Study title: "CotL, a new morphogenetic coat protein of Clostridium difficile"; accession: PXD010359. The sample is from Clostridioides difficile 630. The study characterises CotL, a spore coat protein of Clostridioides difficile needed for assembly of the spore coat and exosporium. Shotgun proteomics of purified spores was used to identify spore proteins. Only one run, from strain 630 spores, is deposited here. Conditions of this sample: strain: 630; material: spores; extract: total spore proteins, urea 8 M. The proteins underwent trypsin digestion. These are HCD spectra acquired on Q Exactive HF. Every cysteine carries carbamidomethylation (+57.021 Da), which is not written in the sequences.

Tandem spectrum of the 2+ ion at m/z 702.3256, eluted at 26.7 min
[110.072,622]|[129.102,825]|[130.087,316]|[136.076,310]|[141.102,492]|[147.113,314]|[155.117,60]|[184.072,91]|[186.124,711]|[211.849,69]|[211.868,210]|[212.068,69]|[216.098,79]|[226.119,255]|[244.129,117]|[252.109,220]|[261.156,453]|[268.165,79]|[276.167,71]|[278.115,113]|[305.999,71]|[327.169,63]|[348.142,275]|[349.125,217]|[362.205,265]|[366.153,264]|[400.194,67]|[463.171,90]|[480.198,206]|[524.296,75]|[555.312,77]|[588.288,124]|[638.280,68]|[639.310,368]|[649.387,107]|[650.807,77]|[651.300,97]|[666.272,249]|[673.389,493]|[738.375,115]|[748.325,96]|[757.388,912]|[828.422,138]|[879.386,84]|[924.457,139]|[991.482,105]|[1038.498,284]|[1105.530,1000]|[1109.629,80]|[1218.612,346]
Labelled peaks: y1 +K 147.113, y2 +N 261.156, y3 +T 362.205, y5 +NY 639.310, y6 +V 738.375, y7 +W 924.457, y8 +N 1038.498, y9(2+) +H 588.288, b3 +NNH 366.153, b4 +N 480.198, b5 +W 666.272, b7 +VN 879.386, y1-H2O 129.102, y1-NH3 130.087, y2-NH3 244.129, b2-NH3 212.068, b3-H2O 348.142, b3-NH3 349.125, b4-NH3 463.171, b6-NH3 748.325, a5 638.280, TN internal 216.098, NH internal 252.109, NY internal 278.115, imm(H) 110.072, imm(Y) 136.076
Peptide call: NNHNWVNYTNK - 0.99
Modifications: none
Formula: C61H86N20O19
Monoisotopic mass: 1402.6378 Da
Precursor error: -0.8 ppm
Share of listed intensity explained: 52%
Bond coverage: 9 of 10
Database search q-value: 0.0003
Protein: Transcriptional regulator, HTH-type (CD630_14940, Q18C15)
Position in protein: 162-172
Observed mass: 1402.637 Da